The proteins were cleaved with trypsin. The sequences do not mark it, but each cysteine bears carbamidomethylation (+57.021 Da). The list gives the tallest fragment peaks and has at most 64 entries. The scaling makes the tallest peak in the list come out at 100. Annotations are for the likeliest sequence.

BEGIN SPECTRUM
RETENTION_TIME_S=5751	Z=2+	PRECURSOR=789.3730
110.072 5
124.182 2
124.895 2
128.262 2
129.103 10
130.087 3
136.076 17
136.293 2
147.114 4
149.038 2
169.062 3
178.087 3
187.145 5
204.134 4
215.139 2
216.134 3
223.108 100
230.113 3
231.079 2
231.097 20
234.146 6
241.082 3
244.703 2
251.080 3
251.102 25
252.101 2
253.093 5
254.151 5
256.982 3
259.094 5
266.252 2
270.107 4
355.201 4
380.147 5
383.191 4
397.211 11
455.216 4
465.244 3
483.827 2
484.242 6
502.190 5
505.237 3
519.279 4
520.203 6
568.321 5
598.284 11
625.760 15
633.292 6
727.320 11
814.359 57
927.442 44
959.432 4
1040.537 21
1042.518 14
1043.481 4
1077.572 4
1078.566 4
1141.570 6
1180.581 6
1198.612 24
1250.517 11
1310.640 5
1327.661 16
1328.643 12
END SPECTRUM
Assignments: 223.108 a2, 814.359 y7, 927.442 y8, 251.102 b2, 1198.612 y11, 1040.537 y9, 136.076 imm(Y), 1327.661 y12, 598.284 y5, 397.211 y3, 727.320 y6, 129.103 y1-H2O, 520.203 b5-H2O, 1141.570 y10, 484.242 y4, 234.146 y2, 1180.581 y11-H2O, 633.292 b6-H2O, 187.145 internal TL-CO, 380.147 b3, 455.216 y8-H2O++, 147.114 y1, 216.134 y2-H2O, 130.087 y1-NH3, 215.139 internal TL
Best hit: SYEGTLISENSYSK, 99%
Modified residues: none
Chemical formula: C68H104N16O27
Calculated monoisotopic mass: 1576.7257 Da
Precursor error: +3.7 ppm
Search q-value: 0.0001